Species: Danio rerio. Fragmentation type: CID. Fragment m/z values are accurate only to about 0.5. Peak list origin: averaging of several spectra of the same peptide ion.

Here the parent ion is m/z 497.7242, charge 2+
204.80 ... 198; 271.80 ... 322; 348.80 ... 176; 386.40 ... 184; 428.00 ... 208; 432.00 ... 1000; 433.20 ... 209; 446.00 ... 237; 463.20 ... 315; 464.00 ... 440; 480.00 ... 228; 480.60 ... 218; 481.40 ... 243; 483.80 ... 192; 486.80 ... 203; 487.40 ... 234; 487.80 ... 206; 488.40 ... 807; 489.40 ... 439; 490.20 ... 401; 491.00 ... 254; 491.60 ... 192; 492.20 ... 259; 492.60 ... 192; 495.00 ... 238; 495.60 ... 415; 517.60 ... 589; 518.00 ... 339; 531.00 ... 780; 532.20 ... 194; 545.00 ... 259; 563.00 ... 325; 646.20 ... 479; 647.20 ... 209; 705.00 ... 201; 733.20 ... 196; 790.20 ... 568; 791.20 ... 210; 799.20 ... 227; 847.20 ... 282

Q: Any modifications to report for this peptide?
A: Modified: yes (carbamidomethylation on C7).

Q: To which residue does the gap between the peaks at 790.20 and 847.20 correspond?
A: The observed gap, 57.00, agrees with the residue mass of glycine (G), 57.02.

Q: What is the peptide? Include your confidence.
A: FGGSDVC(cam)PR
Match probability: 99%

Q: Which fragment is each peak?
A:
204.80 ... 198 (b2); 271.80 ... 322 (y2); 348.80 ... 176 (b4); 386.40 ... 184 (?); 428.00 ... 208 (?); 432.00 ... 1000 (y3); 433.20 ... 209 (?); 446.00 ... 237 (b5-H2O); 463.20 ... 315 (?); 464.00 ... 440 (b5); 480.00 ... 228 (?); 480.60 ... 218 (?); 481.40 ... 243 (?); 483.80 ... 192 (?); 486.80 ... 203 (?); 487.40 ... 234 (?); 487.80 ... 206 (?); 488.40 ... 807 (parent-H2O^2); 489.40 ... 439 (?); 490.20 ... 401 (?); 491.00 ... 254 (?); 491.60 ... 192 (?); 492.20 ... 259 (?); 492.60 ... 192 (?); 495.00 ... 238 (?); 495.60 ... 415 (?); 517.60 ... 589 (?); 518.00 ... 339 (?); 531.00 ... 780 (y4); 532.20 ... 194 (?); 545.00 ... 259 (b6-H2O); 563.00 ... 325 (b6); 646.20 ... 479 (y5); 647.20 ... 209 (y5 13C); 705.00 ... 201 (b7-H2O); 733.20 ... 196 (y6); 790.20 ... 568 (y7); 791.20 ... 210 (y7 13C); 799.20 ... 227 (?); 847.20 ... 282 (y8)

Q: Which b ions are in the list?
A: b2, b4, b5 and b6.

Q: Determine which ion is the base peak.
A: m/z 432.00, ion y3, the last 3 residues (CPR), charge 1+.

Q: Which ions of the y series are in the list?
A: y2, y3, y4, y5, y6, y7 and y8.